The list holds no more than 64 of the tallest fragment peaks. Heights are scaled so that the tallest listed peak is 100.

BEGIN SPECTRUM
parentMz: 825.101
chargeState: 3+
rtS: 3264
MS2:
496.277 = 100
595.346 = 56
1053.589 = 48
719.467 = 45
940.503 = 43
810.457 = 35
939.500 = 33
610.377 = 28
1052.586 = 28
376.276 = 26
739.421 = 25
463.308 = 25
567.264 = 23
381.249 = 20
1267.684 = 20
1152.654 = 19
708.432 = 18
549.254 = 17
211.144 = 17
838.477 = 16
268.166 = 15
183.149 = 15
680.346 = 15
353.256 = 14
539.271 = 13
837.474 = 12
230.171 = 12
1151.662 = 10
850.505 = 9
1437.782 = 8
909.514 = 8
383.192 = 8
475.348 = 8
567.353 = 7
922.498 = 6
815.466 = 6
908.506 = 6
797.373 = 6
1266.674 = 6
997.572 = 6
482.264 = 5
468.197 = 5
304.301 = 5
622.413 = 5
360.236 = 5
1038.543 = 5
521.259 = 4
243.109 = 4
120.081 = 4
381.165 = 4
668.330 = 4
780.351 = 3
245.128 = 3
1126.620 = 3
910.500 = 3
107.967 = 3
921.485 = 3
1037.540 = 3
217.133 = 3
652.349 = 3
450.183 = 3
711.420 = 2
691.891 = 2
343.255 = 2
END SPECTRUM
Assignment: (+229.16)-C(+47.98)SVLPLSQNQEFMPFVK(+229.16), probable
Mods: a TMT 6/10/11-plex tag on the N-terminus, trioxidation on C1 and a TMT 6/10/11-plex tag on K17 | Elemental formula: C105[13C]8H179N23[15N]2O32S2 | Protein: Glycine--tRNA ligase (Gars1, Q5I0G4) | Precursor neutral mass: 2472.281 Da | Order not fixed by the main ion series: P5-Q10
Fragment annotation: 376.276 (y1) | 475.348 (y2) | 622.413 (y3) | 719.467 (y4) | 360.236 (y4^2+) | 850.505 (y5) | 997.572 (y6) | 1126.620 (y7) | 381.165 (b1) | 468.197 (b2) | 567.264 (b3) | 680.346 (b4) | 450.183 (b2-H2O) | 549.254 (b3-H2O) | 539.271 (a3) | 120.081 (immonium F) | 230.171 (cleaved tag)

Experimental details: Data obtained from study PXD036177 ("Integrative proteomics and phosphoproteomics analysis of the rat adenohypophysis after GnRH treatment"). The sample under study is from Rattus norvegicus. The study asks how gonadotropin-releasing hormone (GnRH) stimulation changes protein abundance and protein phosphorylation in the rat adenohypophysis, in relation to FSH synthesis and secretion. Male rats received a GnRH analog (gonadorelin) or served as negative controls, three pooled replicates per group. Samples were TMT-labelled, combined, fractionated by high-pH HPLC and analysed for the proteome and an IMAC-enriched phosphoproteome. Sample details: material: adenohypophysis; multiplexed conditions: negative control and GnRH (gonadorelin) treated. Digestion: trypsin. Instrument: Q Exactive HF, HCD.